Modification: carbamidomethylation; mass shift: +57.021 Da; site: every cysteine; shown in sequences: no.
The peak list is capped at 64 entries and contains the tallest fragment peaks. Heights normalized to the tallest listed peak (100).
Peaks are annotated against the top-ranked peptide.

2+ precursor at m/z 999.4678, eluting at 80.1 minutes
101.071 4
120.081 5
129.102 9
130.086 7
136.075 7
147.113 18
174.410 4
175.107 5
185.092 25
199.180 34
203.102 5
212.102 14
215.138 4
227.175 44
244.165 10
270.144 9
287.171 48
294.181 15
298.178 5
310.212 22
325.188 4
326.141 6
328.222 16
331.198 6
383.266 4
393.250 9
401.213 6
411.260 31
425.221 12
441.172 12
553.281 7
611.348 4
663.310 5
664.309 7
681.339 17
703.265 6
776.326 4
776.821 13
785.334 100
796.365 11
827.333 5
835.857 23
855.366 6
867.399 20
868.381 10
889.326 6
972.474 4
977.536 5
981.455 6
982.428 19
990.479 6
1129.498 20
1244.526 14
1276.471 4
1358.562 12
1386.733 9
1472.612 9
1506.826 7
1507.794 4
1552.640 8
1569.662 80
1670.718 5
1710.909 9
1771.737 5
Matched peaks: 147.113 y1, 294.181 y2, 425.221 y3, 553.281 y4, 681.339 y5, 796.365 y6, 867.399 y7, 982.428 y8, 1129.498 y9, 1244.526 y10, 1358.562 y11, 1472.612 y12, 1569.662 y13, 785.334 y13²⁺, 1670.718 y14, 835.857 y14²⁺, 227.175 b2, 328.222 b3, 129.102 y1-H2O, 130.086 y1-NH3, 664.309 y5-NH3, 1552.640 y13-NH3, 776.326 y13-H2O²⁺, 776.821 y13-NH3²⁺, 310.212 b3-H2O, 411.260 b4-H2O, 199.180 a2, 175.107 int(TT-CO), 185.092 int(TT-H2O), 203.102 int(TT), 212.102 int(PN), 215.138 int(LT), 441.172 int(PNND), 703.265 int(PNNDFD), 101.071 imm Q, 120.081 imm F
Match: LLTTPNNDFDADQQMFK (high)
Share of listed intensity explained: 76%; Backbone bonds with an ion: 15 of 16; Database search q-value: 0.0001; From protein: biotin synthase (AXG93_4689s1580, A0A176WM00); Location: 388-404; Species: Marchantia polymorpha; Precursor neutral mass: 1996.921 Da; Stretches of unproven order: none

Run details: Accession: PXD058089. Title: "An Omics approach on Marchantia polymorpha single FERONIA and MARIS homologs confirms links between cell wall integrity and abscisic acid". The material is from Marchantia polymorpha. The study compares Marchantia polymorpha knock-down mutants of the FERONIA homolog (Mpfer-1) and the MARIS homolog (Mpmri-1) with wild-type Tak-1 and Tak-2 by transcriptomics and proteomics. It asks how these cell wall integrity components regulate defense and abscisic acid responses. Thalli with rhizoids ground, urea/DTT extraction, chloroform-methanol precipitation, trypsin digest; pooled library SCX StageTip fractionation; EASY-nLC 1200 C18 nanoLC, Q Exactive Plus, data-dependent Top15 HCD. Recorded for this sample: run type: fraction series; material: thallus with rhizoids; pooled conditions: Tak-1, Tak-2, Mpfer-1, Mpmri-1; extract: strong cation exchange fractionation; fraction: SCX fraction 5. The enzyme used for digestion was trypsin. Spectra were recorded on Q Exactive Plus using HCD fragmentation.